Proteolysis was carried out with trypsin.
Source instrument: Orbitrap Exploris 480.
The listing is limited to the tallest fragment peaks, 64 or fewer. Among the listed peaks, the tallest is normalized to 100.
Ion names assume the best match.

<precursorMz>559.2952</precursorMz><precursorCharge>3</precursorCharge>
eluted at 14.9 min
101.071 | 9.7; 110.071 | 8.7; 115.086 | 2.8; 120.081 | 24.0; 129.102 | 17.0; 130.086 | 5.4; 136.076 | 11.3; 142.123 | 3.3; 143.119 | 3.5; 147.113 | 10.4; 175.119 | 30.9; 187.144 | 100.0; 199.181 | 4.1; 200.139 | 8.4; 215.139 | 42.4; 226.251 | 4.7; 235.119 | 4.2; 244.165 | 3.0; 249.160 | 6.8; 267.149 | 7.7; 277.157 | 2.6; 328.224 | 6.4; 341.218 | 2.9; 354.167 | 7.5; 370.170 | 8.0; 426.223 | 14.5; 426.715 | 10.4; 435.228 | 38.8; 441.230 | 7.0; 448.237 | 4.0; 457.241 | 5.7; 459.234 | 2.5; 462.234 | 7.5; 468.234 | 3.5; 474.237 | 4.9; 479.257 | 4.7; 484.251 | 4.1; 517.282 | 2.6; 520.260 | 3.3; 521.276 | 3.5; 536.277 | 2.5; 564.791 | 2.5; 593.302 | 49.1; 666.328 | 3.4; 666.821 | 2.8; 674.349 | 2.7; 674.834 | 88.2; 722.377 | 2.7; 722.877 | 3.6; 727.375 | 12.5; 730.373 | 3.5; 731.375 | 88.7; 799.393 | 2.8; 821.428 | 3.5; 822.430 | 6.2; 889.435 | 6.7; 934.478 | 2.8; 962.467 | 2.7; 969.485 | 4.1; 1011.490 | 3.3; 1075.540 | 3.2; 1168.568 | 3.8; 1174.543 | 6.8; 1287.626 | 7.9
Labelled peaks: 175.119 = y1+; 727.375 = y7+; 521.276 = y10++; 564.791 = y11++; 593.302 = y12++; 674.834 = y13++; 731.375 = y14++; 215.139 = b2+; 328.224 = b3+; 370.170 = y3-NH3+; 462.234 = y9-NH3++; 1168.568 = y12-NH3+; 722.377 = y14-H2O++; 187.144 = a2+; 249.160 = int(IY-CO); 277.157 = int(IY); 136.076 = immonium Y; 722.877 = y14-H2O++ M+1
Proposed sequence: TIIYGSTGRPSGVPDR - 90%
PTMs: none | Backbone bonds with an ion: 7 of 15 | Precursor neutral mass: 1674.864 Da | Order not fixed by the main ion series: T1-I2, T7-R9, P10-D15